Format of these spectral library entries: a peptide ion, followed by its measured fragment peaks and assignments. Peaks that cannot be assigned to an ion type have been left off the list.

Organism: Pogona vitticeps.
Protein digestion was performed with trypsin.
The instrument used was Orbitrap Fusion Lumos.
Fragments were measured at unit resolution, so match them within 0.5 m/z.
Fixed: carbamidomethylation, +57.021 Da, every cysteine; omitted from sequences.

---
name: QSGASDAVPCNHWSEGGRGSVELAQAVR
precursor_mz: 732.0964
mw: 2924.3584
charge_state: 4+
moz: [657.4, 698.4, 705.2, 728.0, 758.6, 770.8, 851.7, 861.7, 904.4, 1057.2, 1105.7]
ab: [51, 108, 96, 1000, 138, 223, 184, 236, 135, 62, 779]
annotation: ["y6", "b8-H2O", "y19 3+", "prec-H2O 4+", "y15 2+", "y21 3+", "y16 2+", "y24 3+ or b17-H2O 2+", "y26 3+", "y19 2+", "y20 2+"]
Confidence: secure, 99%

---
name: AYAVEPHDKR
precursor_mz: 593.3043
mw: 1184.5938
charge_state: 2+
moz: [175.2, 207.1, 235.1, 303.2, 306.1, 327.0, 377.2, 391.4, 405.3, 440.9, 476.3, 506.3, 534.2, 555.3, 558.0, 652.4, 763.4, 781.4, 880.5, 883.4, 934.4, 951.5, 1011.5]
ab: [89, 225, 239, 365, 393, 145, 89, 50, 126, 153, 441, 84, 55, 49, 225, 1000, 89, 636, 436, 205, 71, 593, 93]
annotation: ["y1", "a2", "b2", "y2", "b3", "y5 2+", "a4", "y6 2+", "b4", "y7 2+", "y8 2+", "a5 or b9 2+", "b5", "y4", "y9 2+", "y5", "y6-H2O", "y6", "y7", "b8", "y8-NH3", "y8", "b9"]
Confidence: secure, 99%

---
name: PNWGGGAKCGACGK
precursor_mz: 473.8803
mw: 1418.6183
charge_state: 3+
moz: [159.1, 184.1, 204.2, 212.1, 326.8, 364.2, 381.3, 390.8, 426.3, 435.3, 438.2, 455.0, 483.4, 492.3, 495.3, 512.0, 552.3, 569.3, 605.0, 623.3, 635.2, 637.4, 640.4, 652.3, 653.4, 662.0, 780.4, 851.4, 908.4, 965.5, 1005.5, 1022.5]
ab: [96, 98, 105, 364, 98, 158, 40, 99, 47, 60, 52, 116, 216, 325, 48, 851, 77, 36, 1000, 116, 61, 37, 61, 760, 292, 776, 154, 64, 63, 176, 64, 697]
annotation: ["Imm-W", "a2", "y2", "b2", "y6 2+", "y3", "b3-NH3", "y7 2+", "y8 2+", "y4", "b4-NH3", "y9 2+", "y10 2+", "y5", "b5-NH3", "y11 2+", "b6-NH3", "b6", "y12 2+", "b7-NH3", "y6-NH3", "b13 2+", "b7", "y6", "y6 M+1", "y13 2+", "y7", "y8", "y9", "y10", "y11-NH3", "y11"]
Confidence: secure, 99%